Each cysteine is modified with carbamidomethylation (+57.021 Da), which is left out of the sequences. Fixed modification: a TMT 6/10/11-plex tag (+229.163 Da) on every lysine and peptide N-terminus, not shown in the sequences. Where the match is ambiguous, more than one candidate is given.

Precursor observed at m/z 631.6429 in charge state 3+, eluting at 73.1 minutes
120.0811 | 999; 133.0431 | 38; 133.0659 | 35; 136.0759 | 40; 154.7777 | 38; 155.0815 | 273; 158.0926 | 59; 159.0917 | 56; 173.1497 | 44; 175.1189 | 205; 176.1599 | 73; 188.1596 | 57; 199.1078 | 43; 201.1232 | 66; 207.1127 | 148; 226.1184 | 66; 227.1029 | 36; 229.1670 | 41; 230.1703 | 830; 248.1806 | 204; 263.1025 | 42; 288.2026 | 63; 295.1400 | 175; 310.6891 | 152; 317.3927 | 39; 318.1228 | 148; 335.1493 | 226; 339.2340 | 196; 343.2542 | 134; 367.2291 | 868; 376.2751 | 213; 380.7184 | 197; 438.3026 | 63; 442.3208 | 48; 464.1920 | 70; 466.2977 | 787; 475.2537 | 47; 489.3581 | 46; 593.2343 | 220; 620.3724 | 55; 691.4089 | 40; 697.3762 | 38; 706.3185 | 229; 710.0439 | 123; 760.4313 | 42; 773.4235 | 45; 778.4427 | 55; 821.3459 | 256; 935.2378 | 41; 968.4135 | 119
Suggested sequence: HVPGASFFDIEECR
P(correct): 99%
Modifications: only the fixed ones; Chemical formula: C81[13C]4H126N21[15N]O25S; Calculated mass: 1891.9090 Da; Precursor mass error: -1.1 ppm; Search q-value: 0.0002; Source protein: Thiosulfate sulfurtransferase (Tst, P52196); Residues: 52-65; Residues the ladder does not order: P3-G4
Fragment annotation:
- 120.0811: immonium F
- 133.0431: immonium C(cam)
- 155.0815: internal PG
- 158.0926: y1-NH3
- 175.1189: y1
- 226.1184: internal PGA
- 230.1703: cleaved tag
- 263.1025: internal FD
- 310.6891: b4 2+
- 318.1228: y2-NH3
- 335.1493: y2
- 339.2340: a1
- 367.2291: b1
- 380.7184: b6-H2O 2+
- 438.3026: a2
- 464.1920: y3
- 466.2977: b2
- 593.2343: y4
- 620.3724: b4
- 691.4089: b5
- 706.3185: y5
- 760.4313: b6-H2O
- 778.4427: b6
- 821.3459: y6
- 968.4135: y7

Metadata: The sample originates from Mus musculus. Sample details: material: liver. The proteins underwent trypsin digestion. Spectrometer: Q Exactive HF.